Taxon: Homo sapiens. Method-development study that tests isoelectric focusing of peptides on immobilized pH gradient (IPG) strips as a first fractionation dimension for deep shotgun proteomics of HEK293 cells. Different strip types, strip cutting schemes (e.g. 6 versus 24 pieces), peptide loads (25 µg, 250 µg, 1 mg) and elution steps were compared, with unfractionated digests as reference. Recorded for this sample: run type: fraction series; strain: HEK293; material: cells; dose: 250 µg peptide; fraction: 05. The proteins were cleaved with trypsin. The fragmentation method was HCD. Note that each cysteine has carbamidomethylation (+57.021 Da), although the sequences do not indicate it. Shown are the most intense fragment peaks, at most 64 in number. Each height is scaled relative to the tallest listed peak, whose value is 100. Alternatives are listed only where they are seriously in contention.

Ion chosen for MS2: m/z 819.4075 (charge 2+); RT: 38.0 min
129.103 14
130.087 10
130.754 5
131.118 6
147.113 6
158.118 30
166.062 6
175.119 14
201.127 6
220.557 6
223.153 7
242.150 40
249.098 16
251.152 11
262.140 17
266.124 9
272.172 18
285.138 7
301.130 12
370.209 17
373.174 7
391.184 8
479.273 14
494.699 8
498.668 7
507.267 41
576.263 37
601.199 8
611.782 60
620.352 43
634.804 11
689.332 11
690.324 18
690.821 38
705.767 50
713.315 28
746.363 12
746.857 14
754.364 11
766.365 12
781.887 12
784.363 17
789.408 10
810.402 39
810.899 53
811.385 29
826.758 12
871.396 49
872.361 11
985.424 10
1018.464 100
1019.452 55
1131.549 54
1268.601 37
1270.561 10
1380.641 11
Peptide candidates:
1. LQQHIFSAHGQEDK, confident, 99%
PTMs: none | Chemical formula: C71H108N22O23 | Precursor error: +2.9 ppm | From protein: Zinc finger protein 521 (ZNF521, Q96K83) | Position in protein: 1271-1284 | Protein's organism: Homo sapiens | Residues whose order the peaks leave open: L1-Q2, G10-Q11
Marked peaks:
129.103 14 y1-H2O
130.087 10 y1-NH3
130.754 5 none
131.118 6 none
147.113 6 y1
158.118 30 none
166.062 6 none
175.119 14 none
201.127 6 none
220.557 6 none
223.153 7 internal HI-CO
242.150 40 b2
249.098 16 none
251.152 11 internal HI
262.140 17 y2
266.124 9 internal QH
272.172 18 none
285.138 7 none
301.130 12 none
370.209 17 b3
373.174 7 y3-H2O
391.184 8 y3
479.273 14 a4
494.699 8 none
498.668 7 none
507.267 41 b4
576.263 37 y5
601.199 8 none
611.782 60 none
620.352 43 b5
634.804 11 y11^2+
689.332 11 none
690.324 18 y12-NH3^2+
690.821 38 none
705.767 50 none
713.315 28 y6
746.363 12 b13^2+
746.857 14 none
754.364 11 none
766.365 12 none
781.887 12 none
784.363 17 y7
789.408 10 none
810.402 39 prec-H2O^2+
810.899 53 prec-NH3^2+
811.385 29 none
826.758 12 none
871.396 49 y8
872.361 11 none
985.424 10 none
1018.464 100 y9
1019.452 55 none
1131.549 54 y10
1268.601 37 y11
1270.561 10 none
1380.641 11 none